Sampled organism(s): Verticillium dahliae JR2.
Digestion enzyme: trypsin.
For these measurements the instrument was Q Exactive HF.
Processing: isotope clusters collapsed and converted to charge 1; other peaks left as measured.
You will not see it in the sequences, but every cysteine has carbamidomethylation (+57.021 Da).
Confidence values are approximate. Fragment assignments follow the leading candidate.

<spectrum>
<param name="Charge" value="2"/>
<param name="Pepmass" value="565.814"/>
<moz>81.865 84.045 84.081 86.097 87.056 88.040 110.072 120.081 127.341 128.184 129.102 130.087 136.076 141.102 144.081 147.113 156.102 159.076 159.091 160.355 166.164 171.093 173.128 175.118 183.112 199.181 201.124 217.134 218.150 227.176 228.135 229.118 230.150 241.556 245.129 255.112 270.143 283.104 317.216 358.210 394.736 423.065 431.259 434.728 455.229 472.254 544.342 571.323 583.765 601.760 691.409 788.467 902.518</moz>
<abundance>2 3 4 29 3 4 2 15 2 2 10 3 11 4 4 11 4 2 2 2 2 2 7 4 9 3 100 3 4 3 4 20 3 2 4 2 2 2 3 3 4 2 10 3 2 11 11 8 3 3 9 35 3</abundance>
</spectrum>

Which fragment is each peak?
84.081 immonium K-NH3
86.097 immonium L/I
87.056 immonium N
88.040 a1
120.081 immonium F
129.102 y1-H2O
130.087 y1-NH3
147.113 y1
201.124 a2
217.134 PF-CO internal
218.150 y2
228.135 IN internal
229.118 b2
245.129 PF internal
317.216 y3
358.210 PFL internal
394.736 y7++
431.259 y4
472.254 INPF internal
544.342 y5
571.323 PFLNV internal
691.409 y6
788.467 y7
902.518 y8

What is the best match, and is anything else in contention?
DINPFLNVAK - 99%

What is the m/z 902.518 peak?
m/z 902.518 = y8; the last 8 residues (NPFLNVAK), charge 1+.